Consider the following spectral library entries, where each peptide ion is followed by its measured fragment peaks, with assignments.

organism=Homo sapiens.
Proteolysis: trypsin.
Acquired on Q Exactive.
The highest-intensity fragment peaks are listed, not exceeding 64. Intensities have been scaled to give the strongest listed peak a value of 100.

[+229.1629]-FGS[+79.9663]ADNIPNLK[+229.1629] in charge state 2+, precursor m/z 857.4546
110.071;7
120.080;3 immonium F
136.075;3
138.054;2
141.102;4
155.081;3
158.092;3
158.136;3
159.132;3
167.081;5
169.096;3
169.133;3
175.118;5
175.155;5
176.159;11
183.112;2
185.091;3
188.159;18
197.127;4
211.143;3 int(IP)
212.102;8 int(PN)
230.169;100 whole tag
248.180;24
325.186;6 int(NIP)
349.242;11 a1
376.274;34 y1
377.237;16 b1
406.263;3 a2
434.258;15 b2
473.328;6
489.358;11 y2
503.280;17 b3-H3PO4
521.292;4
540.239;3
542.328;5
546.320;4
563.301;5
574.320;5 b4-H3PO4
586.373;2 y3-NH3
591.344;3
603.401;8 y3
614.370;2
634.336;5
682.444;3 y4-H2O
683.426;5 y4-NH3
689.343;26 b5-H3PO4
700.452;82 y4
707.353;10
775.389;8
803.385;34 b6-H3PO4
808.461;12 precursor-H3PO4++
813.539;5 y5
817.467;13
821.396;13
870.462;3
888.473;20
906.484;6
916.469;14 b7-H3PO4
927.579;7 y6
934.481;9
1127.566;4 b9-H3PO4
1457.785;3
1458.793;6
1476.797;3
P(correct): 99%